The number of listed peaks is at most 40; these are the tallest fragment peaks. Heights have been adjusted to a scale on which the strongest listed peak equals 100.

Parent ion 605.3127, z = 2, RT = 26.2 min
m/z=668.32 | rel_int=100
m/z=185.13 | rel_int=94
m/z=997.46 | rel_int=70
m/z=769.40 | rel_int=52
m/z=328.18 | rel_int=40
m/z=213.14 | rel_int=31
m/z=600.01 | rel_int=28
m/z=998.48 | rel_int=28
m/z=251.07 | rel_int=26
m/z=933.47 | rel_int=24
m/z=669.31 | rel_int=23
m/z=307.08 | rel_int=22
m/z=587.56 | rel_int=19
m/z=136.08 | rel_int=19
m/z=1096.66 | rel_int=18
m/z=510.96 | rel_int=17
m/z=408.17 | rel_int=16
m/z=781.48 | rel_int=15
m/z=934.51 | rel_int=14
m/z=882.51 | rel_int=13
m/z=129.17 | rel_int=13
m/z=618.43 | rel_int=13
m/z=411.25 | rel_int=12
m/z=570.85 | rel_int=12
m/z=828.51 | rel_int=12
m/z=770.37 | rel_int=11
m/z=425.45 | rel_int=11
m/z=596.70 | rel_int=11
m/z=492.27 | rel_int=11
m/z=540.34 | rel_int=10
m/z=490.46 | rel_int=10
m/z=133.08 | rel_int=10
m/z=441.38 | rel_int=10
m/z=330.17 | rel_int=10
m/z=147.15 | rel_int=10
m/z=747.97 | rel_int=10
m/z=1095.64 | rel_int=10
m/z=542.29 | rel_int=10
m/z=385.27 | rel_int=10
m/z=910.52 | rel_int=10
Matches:
- IVDLTPYM(ox)NK | confident, 99%
Molecular formula: C54H88N12O17S | Calculated mass: 1208.6111 Da | Precursor mass error: -0.2 ppm | Intensity explained: 64% | Bond coverage: 7 of 9 | Protein match: Extracellular solute-binding protein family 1 (Ccel_1133, B8HZZ0) | Residues: 133-142 | Taxon: Ruminiclostridium cellulolyticum | Observed mass: 1208.611 Da
Ions assigned:
147.15,y1 +K
408.17,y3 +M(ox)N
668.32,y5 +PY
769.40,y6 +T
385.27,y6²⁺
882.51,y7 +L
997.46,y8 +D
1096.66,y9 +V
213.14,b2 +IV
328.18,b3 +D
441.38,b4 +L
542.29,b5 +T
129.17,y1-H2O
185.13,a2
136.08,immonium Y
669.31,y5 isotope
770.37,y6 isotope
998.48,y8 isotope

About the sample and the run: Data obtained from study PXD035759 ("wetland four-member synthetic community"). A four-species synthetic wetland community (cellulolytic fermenter, sulfate reducer, hydrogenotrophic and acetoclastic methanogens) was grown on cellulose for 7 days, with or without daily sulfate addition, to study cross-feeding and the response to sulfate intrusion. Experimental condition: organism: Ruminiclostridium cellulolyticum + Desulfovibrio vulgaris + Methanospirillum hungatei + Methanosaeta concilii; strain: H10 + Hildenborough + JF-1 + GP6; material: cells (quad-culture cell pellet); medium: modified VM medium with 10 g/L cellulose. Digestion: trypsin. The spectra come from LTQ Orbitrap Elite, and fragmentation was by HCD. Fragments were measured at unit resolution, so match them within 0.5 m/z.